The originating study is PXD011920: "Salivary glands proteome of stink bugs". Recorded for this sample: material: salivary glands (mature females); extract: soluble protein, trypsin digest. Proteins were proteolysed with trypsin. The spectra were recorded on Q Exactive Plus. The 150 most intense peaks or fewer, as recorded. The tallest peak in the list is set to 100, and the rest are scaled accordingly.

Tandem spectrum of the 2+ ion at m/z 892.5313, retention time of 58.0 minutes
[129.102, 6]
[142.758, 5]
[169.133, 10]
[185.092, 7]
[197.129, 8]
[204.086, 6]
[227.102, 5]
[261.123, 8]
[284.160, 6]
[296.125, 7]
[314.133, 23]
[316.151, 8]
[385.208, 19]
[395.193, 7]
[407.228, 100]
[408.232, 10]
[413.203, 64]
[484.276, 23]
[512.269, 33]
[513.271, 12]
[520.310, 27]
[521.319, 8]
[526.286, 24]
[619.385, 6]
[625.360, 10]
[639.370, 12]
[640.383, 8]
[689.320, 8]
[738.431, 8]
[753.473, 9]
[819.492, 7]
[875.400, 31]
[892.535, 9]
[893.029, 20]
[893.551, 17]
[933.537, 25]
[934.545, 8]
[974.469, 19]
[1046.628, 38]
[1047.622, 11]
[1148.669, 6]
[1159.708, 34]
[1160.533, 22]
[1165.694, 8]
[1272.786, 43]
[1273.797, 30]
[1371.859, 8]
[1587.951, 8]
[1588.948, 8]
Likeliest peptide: VPSEVILLNSIVLPYK - almost certain
Formula: C85H142N18O23
Calculated monoisotopic mass: 1783.0495 Da
Share of listed intensity explained: 80%
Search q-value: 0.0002
Fragment annotation: y3 (407.228); b4 (413.203); y11 (1272.786); y9 (1046.628); y10 (1159.708); b5 (512.269); y11 iso1 (1273.797); y4 (520.310); y8 (933.537); int(PSEVI) (526.286); a5 (484.276); int(PSE) (314.133); a4 (385.208); b5 iso1 (513.271); int(PSEVIL) (639.370); y3 iso1 (408.232); a2 (169.133); b6 (625.360); precursor(2+) (892.535); b7 (738.431); y8 iso1 (934.545); b11 (1165.694); y14 (1587.951); y14 iso1 (1588.948); int(PY) (261.123); b2 (197.129); int(SEV) (316.151); y12 (1371.859); b4-18 (395.193); y7 (819.492); int(PSE-18) (296.125); int(PS) (185.092); b11-17 (1148.669); y1-18 (129.102); b3 (284.160); y5 (619.385)